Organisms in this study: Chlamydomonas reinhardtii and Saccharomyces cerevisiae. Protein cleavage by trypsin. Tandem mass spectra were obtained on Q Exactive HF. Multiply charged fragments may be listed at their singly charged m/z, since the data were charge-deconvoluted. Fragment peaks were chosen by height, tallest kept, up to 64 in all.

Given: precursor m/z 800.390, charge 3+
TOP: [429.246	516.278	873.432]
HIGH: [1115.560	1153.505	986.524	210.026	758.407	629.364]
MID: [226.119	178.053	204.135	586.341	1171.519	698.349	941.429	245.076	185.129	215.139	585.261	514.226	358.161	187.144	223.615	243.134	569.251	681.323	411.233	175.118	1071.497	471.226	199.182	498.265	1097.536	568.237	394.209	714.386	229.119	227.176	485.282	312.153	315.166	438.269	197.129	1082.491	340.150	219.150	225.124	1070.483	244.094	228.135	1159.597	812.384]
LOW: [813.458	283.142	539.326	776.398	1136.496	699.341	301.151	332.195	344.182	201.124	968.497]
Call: AIDGNNINEETIELDELSPQGK (0.99)
Matched intensity: 76%
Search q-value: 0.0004
Species: Saccharomyces cerevisiae
Residues whose order the peaks leave open: A1-I2, D3-N5, G21-K22
Fragment assignments:
185.129	b2
187.144	internal TI-CO
197.129	internal TI-H2O
201.124	internal LS
204.135	y2
215.139	internal TI
225.124	internal IE-H2O
226.119	internal PQ
228.135	internal NI
229.119	internal ID
243.134	internal IE
244.094	internal NE
245.076	internal DE
283.142	internal PQG
315.166	y3-NH3
332.195	y3
340.150	internal ELD-H2O
344.182	internal ETI
358.161	internal ELD
411.233	y4-H2O
429.246	y4
471.226	b5
498.265	y5-H2O
516.278	y5
568.237	b6-NH3
585.261	b6
629.364	y6
681.323	b7-NH3
698.349	b7
758.407	y7
812.384	b8
873.432	y8
941.429	b9
968.497	y9-H2O
986.524	y9
1070.483	b10
1097.536	y10-H2O
1115.560	y10
1153.505	b11-H2O
1171.519	b11